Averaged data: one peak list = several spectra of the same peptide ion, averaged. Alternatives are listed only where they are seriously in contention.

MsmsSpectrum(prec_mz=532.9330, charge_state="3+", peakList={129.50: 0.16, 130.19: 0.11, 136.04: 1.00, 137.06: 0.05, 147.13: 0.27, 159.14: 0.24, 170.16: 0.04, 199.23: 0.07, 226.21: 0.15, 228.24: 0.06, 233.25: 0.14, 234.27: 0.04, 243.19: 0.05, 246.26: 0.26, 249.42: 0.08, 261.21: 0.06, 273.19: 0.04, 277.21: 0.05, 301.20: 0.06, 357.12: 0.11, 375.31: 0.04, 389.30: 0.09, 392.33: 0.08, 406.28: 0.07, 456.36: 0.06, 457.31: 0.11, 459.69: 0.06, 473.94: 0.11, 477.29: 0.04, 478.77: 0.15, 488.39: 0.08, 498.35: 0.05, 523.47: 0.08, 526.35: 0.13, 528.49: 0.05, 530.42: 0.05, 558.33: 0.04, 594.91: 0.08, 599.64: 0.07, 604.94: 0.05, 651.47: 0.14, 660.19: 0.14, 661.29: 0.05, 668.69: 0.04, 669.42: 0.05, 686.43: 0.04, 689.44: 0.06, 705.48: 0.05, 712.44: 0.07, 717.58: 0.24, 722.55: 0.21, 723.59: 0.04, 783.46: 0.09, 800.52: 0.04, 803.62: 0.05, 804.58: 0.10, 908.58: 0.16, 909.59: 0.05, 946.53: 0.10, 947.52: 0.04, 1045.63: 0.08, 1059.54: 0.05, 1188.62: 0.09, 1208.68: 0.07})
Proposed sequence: YPQYHWAYLEVK
Assignment confidence: 0.99
Not ruled out: nothing close
Calculated monoisotopic mass: 1595.7773 Da
Cleavages seen: 11 of 11
Assignments: 136.04 -> Y immonium | 147.13 -> y_1 | 246.26 -> y_2 | 159.14 -> W immonium | 717.58 -> y_11 2+ | 722.55 -> y_6 | 908.58 -> y_7 | 478.77 -> y_11 3+ | 651.47 -> y_5 | 233.25 -> a_2 | 130.19 -> y_1-NH3 | 473.94 -> b_7 2+ | 946.53 -> b_7 | 389.30 -> b_3 | 488.39 -> y_4 | 1045.63 -> y_8 | 523.47 -> y_8 2+ | 1208.68 -> y_9 | 689.44 -> b_5 | 261.21 -> b_2 | 228.24 -> y_2-H2O | 243.19 -> b_2-H2O | 604.94 -> y_9 2+ | 705.48 -> y_6-NH3 | 909.59 -> y_7 isotope | 375.31 -> y_3 | 723.59 -> y_6 isotope | 947.52 -> b_7 isotope

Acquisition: The sample was sourced from Zea mays. Fragmentation by HCD. MS2 resolution: low (0.5 m/z tolerance).